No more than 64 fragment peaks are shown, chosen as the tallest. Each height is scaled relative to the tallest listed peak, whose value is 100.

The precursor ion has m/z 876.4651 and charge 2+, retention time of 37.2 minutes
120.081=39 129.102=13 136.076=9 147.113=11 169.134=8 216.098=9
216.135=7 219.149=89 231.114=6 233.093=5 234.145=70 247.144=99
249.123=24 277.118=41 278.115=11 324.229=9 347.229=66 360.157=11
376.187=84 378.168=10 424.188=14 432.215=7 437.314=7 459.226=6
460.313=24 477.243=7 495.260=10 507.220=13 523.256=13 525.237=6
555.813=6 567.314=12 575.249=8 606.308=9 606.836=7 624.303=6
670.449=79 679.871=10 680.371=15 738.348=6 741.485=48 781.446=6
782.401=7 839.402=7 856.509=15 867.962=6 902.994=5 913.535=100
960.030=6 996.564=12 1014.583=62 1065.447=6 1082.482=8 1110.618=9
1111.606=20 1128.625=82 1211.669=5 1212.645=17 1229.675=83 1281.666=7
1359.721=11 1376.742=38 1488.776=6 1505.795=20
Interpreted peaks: immonium F (120.081); y1-H2O (129.102); y1 (147.113); int. TN (216.098); y2-H2O (216.135); a2 (219.149); int. FT-H2O (231.114); y2 (234.145); b2 (247.144); int. FT (249.123); int. FE (277.118); int. PLI (324.229); y3 (347.229); int. EFT-H2O (360.157); b3 (376.187); int. EFT (378.168); int. FEF (424.188); int. PLII (437.314); y4 (460.313); a4 (495.260); b4 (523.256); int. FEFT (525.237); y11-H2O^2+ (555.813); b5 (624.303); y6 (670.449); y13-H2O^2+ (679.871); y13-H2O^2+ 13C (680.371); b6 (738.348); y7 (741.485); y8 (856.509); y9 (913.535); y10-H2O (996.564); y10 (1014.583); b10-NH3 (1065.447); b10 (1082.482); y11-H2O (1110.618); y11-NH3 (1111.606); y11 (1128.625); y12-H2O (1211.669); y12-NH3 (1212.645); y12 (1229.675); y13-NH3 (1359.721); y13 (1376.742); y14 (1505.795)
Possible sequences:
#1 VFEFTNTGDAPLIISK (99%)
Mods: none; Precursor mass error: +0.9 ppm; Organism: Cellulophaga lytica; Precursor neutral mass: 1750.916 Da

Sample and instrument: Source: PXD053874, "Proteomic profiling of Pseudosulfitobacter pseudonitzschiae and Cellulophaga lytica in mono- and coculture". The study covers Cellulophaga lytica and Pseudosulfitobacter pseudonitzschiae. Recorded for this sample: material: cells from agar colonies; medium: RMAR agar (1.2% agar). Digestion of the proteins employed trypsin. The peptide ions were fragmented by HCD; the mass spectrometer was Orbitrap Exploris 480.